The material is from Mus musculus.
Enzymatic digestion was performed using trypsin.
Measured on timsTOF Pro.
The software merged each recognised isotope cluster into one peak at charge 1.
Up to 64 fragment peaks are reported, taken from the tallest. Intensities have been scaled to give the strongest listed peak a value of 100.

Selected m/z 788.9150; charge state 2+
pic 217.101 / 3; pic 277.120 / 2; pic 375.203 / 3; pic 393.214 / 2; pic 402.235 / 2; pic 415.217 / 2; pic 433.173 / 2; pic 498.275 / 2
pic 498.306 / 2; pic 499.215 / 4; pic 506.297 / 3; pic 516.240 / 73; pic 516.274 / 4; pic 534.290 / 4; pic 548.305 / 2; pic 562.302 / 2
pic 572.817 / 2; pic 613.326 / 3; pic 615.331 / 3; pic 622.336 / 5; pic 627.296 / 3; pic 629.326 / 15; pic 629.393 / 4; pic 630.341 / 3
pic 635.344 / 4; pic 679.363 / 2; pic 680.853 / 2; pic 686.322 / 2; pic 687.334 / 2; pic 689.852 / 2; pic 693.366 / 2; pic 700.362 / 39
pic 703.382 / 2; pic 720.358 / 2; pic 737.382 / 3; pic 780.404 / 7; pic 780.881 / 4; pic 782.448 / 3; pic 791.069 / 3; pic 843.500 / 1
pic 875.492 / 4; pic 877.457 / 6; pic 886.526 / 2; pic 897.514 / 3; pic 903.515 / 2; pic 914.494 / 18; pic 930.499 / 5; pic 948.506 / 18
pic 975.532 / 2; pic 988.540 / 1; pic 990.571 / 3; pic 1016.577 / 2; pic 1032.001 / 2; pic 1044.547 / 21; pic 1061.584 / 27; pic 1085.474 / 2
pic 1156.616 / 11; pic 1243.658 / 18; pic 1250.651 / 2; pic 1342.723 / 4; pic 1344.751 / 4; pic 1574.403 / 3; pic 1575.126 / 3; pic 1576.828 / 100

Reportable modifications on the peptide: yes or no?
Yes, modified as follows: hydroxyisobutyrylation on K7.

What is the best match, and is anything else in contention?
FSVSIEK(hib)ALPEDR
How sure: 0.90
Alternative assignments: nothing close

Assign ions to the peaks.
b2-H2O (217.10); internal EK(hib)A (415.22); y4-NH3 (499.22); a5 (506.30); y4 (516.24); b5-H2O (516.27); b5 (534.29); y10-H2O++ (613.33); y10++ (622.34); y5 (629.33); b11-H2O++ (635.34); y6 (700.36); precursor-NH3++ (780.40); b7 (877.46); y7 (914.49); b8-H2O (930.50); b8 (948.51); b9-NH3 (1044.55); b9 (1061.58); y9 (1156.62); y10 (1243.66); y11 (1342.72); precursor (1576.83)

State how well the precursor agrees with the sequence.
The calculated m/z comes out at 788.9145, for an error of +0.6 ppm.

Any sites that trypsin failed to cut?
No missed sites.